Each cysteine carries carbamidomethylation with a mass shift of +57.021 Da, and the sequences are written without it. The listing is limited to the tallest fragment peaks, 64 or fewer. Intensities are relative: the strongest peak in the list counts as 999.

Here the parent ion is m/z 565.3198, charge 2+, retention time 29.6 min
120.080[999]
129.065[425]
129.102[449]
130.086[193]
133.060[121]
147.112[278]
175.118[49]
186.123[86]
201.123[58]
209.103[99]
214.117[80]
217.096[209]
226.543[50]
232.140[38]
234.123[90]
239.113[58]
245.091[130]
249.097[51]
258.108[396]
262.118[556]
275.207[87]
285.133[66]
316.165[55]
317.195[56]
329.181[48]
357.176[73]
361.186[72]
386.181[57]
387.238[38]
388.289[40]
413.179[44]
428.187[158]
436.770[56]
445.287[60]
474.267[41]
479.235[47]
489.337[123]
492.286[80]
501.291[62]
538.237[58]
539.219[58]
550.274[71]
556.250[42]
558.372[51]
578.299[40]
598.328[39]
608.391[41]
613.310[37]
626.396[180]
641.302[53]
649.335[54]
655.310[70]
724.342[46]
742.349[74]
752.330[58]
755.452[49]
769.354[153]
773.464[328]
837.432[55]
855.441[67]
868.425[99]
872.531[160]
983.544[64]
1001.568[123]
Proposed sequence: GAEVFHTLKK
Confidence: confident
Calculated monoisotopic mass: 1128.6291 Da; Precursor mass error: -3.6 ppm; Matched intensity: 60%; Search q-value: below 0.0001; Measured neutral mass: 1128.625 Da; Specificity: one end was not made by the enzyme; Order not shown by the fragments: G1-A2
Labelled peaks:
120.080[999] = imm F
129.065[425] = b(2)
129.102[449] = y(1)-H2O
130.086[193] = y(1)-NH3
133.060[121] = ?
147.112[278] = y(1)
175.118[49] = ?
186.123[86] = ?
201.123[58] = ?
209.103[99] = ?
214.117[80] = ?
217.096[209] = ?
226.543[50] = ?
232.140[38] = ?
234.123[90] = ?
239.113[58] = HT internal
245.091[130] = ?
249.097[51] = ?
258.108[396] = b(3)
262.118[556] = ?
275.207[87] = y(2)
285.133[66] = FH internal
316.165[55] = ?
317.195[56] = ?
329.181[48] = a(4)
357.176[73] = b(4)
361.186[72] = ?
386.181[57] = FHT internal
387.238[38] = y(6)²⁺
388.289[40] = y(3)
413.179[44] = ?
428.187[158] = ?
436.770[56] = y(7)²⁺
445.287[60] = ?
474.267[41] = ?
479.235[47] = ?
489.337[123] = y(4)
492.286[80] = y(8)-H2O²⁺
501.291[62] = y(8)²⁺
538.237[58] = ?
539.219[58] = ?
550.274[71] = ?
556.250[42] = ?
558.372[51] = ?
578.299[40] = ?
598.328[39] = ?
608.391[41] = y(5)-H2O
613.310[37] = a(6)
626.396[180] = y(5)
641.302[53] = b(6)
649.335[54] = ?
655.310[70] = ?
724.342[46] = b(7)-H2O
742.349[74] = b(7)
752.330[58] = ?
755.452[49] = y(6)-H2O
769.354[153] = ?
773.464[328] = y(6)
837.432[55] = ?
855.441[67] = b(8)
868.425[99] = ?
872.531[160] = y(7)
983.544[64] = ?
1001.568[123] = y(8)

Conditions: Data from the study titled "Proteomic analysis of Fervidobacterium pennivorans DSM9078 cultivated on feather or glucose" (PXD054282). The specimen is from Fervidobacterium pennivorans DSM 9078. Recorded for this sample: strain: DSM 9078; genome: CP003260. Proteins were digested with trypsin. Spectrometer: Orbitrap Exploris 480.